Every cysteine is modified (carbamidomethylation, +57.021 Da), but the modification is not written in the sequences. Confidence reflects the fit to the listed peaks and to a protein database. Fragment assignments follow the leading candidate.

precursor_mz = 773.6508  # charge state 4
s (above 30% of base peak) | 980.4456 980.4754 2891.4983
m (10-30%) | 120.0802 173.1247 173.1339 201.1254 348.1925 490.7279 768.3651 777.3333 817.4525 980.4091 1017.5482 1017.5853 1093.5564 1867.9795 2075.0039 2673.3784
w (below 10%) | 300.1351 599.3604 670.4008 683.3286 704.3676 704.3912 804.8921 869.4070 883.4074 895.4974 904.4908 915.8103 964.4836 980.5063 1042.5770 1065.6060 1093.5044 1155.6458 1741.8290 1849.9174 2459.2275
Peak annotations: 120.0802 -> imm(F), 201.1254 -> b(2), 348.1925 -> b(3), 490.7279 -> y(8)++, 768.3651 -> y(6), 777.3333 -> int. PDCEFK, 804.8921 -> y(14)++, 883.4074 -> y(7), 904.4908 -> b(8), 964.4836 -> y(25)+++, 980.4456 -> y(8), 980.4754 -> y(17)-H2O++, 1017.5853 -> b(9), 1093.5564 -> y(9), 1849.9174 -> y(16), 1867.9795 -> b(17)-H2O, 2075.0039 -> y(18), 2459.2275 -> y(21), 2673.3784 -> y(23), 2891.4983 -> y(25)
Sequence: SIFATIDRIPQIQTDEGLIPDCEFKGK (confidence 90%)
Formula: C137H219N35O44S
Bond coverage: 12 of 26
Protein: Multidrug resistance protein 2 (D915_007347, A0A4E0RJS6)
Position in protein: 987-1013
Measured neutral mass: 3090.574 Da
Stretches of unproven order: S1-I2, T5-I6, D7-R8, P10-Q11, I12-Q13, T14-L18, C22-K27

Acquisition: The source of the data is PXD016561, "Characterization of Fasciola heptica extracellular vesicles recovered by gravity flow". The sample comes from Fasciola hepatica. Sample conditions: material: extracellular vesicles from excretory-secretory products; time: adult stage, 5 h culture; extract: gravity flow dialysis isolation. Enzymatic digestion was performed using trypsin.